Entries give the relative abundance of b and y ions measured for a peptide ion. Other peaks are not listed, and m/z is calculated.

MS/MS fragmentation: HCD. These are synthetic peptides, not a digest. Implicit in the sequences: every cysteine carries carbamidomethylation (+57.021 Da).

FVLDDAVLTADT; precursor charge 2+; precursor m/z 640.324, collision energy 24
120.066 / 41 (y1)
235.092 / 79 (y2)
247.144 / 100 (b2)
306.130 / 16 (y3)
360.228 / 15 (b3)
407.177 / 38 (y4)
475.255 / 11 (b4)
520.261 / 44 (y5)
590.282 / 9 (b5)
619.330 / 6 (y6)
661.319 / 30 (b6)
690.367 / 2 (y7)
760.388 / 56 (b7)
873.472 / 29 (b8)
920.421 / 3 (y9)
974.519 / 13 (b9)
1033.505 / 10 (y10)
1045.556 / 5 (b10)
1160.583 / 7 (b11)

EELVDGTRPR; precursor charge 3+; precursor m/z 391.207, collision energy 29
175.119 / 3 (y1)
259.092 / 3 (b2)
272.172 / 6 (y2)
293.675 / 88 (y5 2+)
351.188 / 76 (y6 2+)
400.722 / 100 (y7 2+)
457.264 / 74 (y8 2+)
521.786 / 6 (y9 2+)
586.342 / 2 (y5)
701.369 / 4 (y6)

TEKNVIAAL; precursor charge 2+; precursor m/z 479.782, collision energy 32
132.102 / 100 (y1)
203.139 / 70 (y2)
231.098 / 15 (b2)
274.176 / 4 (y3)
343.198 / 4 (b6 2+)
359.193 / 7 (b3)
378.716 / 4 (b7 2+)
473.235 / 19 (b4)
572.304 / 54 (b5)
685.388 / 21 (b6)
728.466 / 11 (y7)
756.425 / 34 (b7)
827.462 / 13 (b8)

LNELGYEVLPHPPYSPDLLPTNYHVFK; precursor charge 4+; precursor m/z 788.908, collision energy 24
147.113 / 2 (y1)
228.134 / 27 (b2)
294.181 / 4 (y2)
357.177 / 38 (b3)
393.250 / 2 (y3)
470.261 / 13 (b4)
503.261 / 79 (y8 2+)
527.282 / 4 (b5)
530.309 / 2 (y4)
559.803 / 8 (y9 2+)
616.345 / 2 (y10 2+)
629.993 / 2 (y16 3+)
690.346 / 3 (b6)
693.372 / 2 (y5)
708.030 / 4 (y18 3+)
722.385 / 5 (y12 2+)
745.725 / 3 (y19 3+)
778.748 / 4 (y20 3+)
807.415 / 3 (y6)
811.914 / 2 (b14 2+)
819.388 / 2 (b7)
821.762 / 6 (y21 3+)
847.433 / 1 (y14 2+)
855.430 / 3 (b15 2+)
876.116 / 5 (y22 3+)
895.123 / 21 (y23 3+)
908.462 / 4 (y7)
918.457 / 7 (b8)
932.818 / 9 (y24 3+)
944.486 / 10 (y16 2+)
961.470 / 19 (b17 2+)
975.832 / 4 (y25 3+)
1005.515 / 100 (y8)
1013.847 / 2 (y26 3+)
1018.012 / 16 (b18 2+)
1031.541 / 4 (b9)
1061.542 / 12 (y18 2+)
1074.554 / 4 (b19 2+)
1118.083 / 6 (y19 2+)
1118.599 / 15 (y9)
1167.618 / 4 (y20 2+)
1231.683 / 3 (y10)
1232.139 / 3 (y21 2+)
1265.652 / 1 (b11)
1342.181 / 3 (y23 2+)
1346.710 / 1 (y11)

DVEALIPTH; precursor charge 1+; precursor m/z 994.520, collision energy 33
156.077 / 61 (y1)
215.103 / 10 (b2)
257.124 / 15 (y2)
344.145 / 22 (b3)
354.177 / 100 (y3)
415.182 / 78 (b4)
467.261 / 10 (y4)
528.266 / 26 (b5)
580.345 / 1 (y5)
641.350 / 3 (b6)

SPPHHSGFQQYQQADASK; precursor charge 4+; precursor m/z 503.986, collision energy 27
147.113 / 6 (y1)
185.092 / 12 (b2)
234.145 / 11 (y2)
305.182 / 10 (y3)
325.819 / 7 (b9 3+)
374.185 / 4 (y7 2+)
420.209 / 18 (y4)
424.196 / 10 (b8 2+)
455.717 / 5 (y8 2+)
488.225 / 42 (b9 2+)
491.246 / 41 (y5)
552.255 / 100 (b10 2+)
556.263 / 3 (b5)
619.305 / 45 (y6)
633.786 / 26 (b11 2+)
643.295 / 3 (b6)
697.815 / 13 (b12 2+)
747.363 / 30 (y7)
761.845 / 4 (b13 2+)
847.385 / 7 (b8)
910.427 / 5 (y8)
975.443 / 8 (b9)
1038.485 / 3 (y9)
1103.502 / 3 (b10)

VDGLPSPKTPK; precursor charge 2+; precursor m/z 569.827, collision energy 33
147.113 / 4 (y1)
215.103 / 19 (b2)
244.166 / 10 (y2)
272.124 / 95 (b3)
345.213 / 6 (y3)
377.727 / 21 (y7 2+)
385.208 / 7 (b4)
434.269 / 2 (y8 2+)
462.779 / 5 (y9 2+)
520.293 / 4 (y10 2+)
570.361 / 25 (y5)
657.393 / 6 (y6)
754.446 / 100 (y7)
867.530 / 1 (y8)
895.488 / 2 (b9)
924.551 / 8 (y9)
1039.578 / 6 (y10)

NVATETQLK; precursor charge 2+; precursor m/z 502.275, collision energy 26
147.113 / 7 (y1)
214.119 / 29 (b2)
260.197 / 4 (y2)
285.156 / 7 (b3)
395.719 / 2 (y7 2+)
489.303 / 6 (y4)
618.346 / 6 (y5)
719.393 / 26 (y6)
744.352 / 4 (b7)
790.430 / 100 (y7)
857.436 / 4 (b8)

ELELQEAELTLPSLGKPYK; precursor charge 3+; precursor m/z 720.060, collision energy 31
147.113 / 4 (y1)
243.134 / 24 (b2)
310.176 / 2 (y2)
372.177 / 12 (b3)
407.229 / 26 (y3)
445.261 / 29 (y8 2+)
485.261 / 2 (b4)
501.803 / 4 (y9 2+)
535.324 / 2 (y4)
552.327 / 2 (y10 2+)
592.345 / 11 (y5)
608.869 / 4 (y11 2+)
613.319 / 3 (b5)
673.390 / 3 (y12 2+)
705.429 / 6 (y6)
708.909 / 6 (y13 2+)
742.362 / 3 (b6)
773.430 / 11 (y14 2+)
792.461 / 11 (y7)
813.399 / 5 (b7)
837.459 / 9 (y15 2+)
876.475 / 2 (b16 2+)
889.514 / 100 (y8)
894.001 / 6 (y16 2+)
942.441 / 6 (b8)
958.522 / 6 (y17 2+)
1002.598 / 15 (y9)
1055.526 / 2 (b9)
1103.646 / 19 (y10)
1216.730 / 9 (y11)
1345.773 / 6 (y12)
1416.810 / 4 (y13)
1545.852 / 3 (y14)

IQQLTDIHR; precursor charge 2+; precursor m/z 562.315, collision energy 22
175.119 / 11 (y1)
242.150 / 71 (b2)
312.178 / 9 (y2)
370.208 / 27 (b3)
425.262 / 9 (y3)
441.743 / 17 (y7 2+)
483.293 / 10 (b4)
505.773 / 28 (y8 2+)
540.289 / 13 (y4)
584.340 / 3 (b5)
641.337 / 34 (y5)
699.367 / 3 (b6)
754.421 / 35 (y6)
812.451 / 3 (b7)
882.479 / 100 (y7)
949.510 / 6 (b8)
1010.538 / 2 (y8)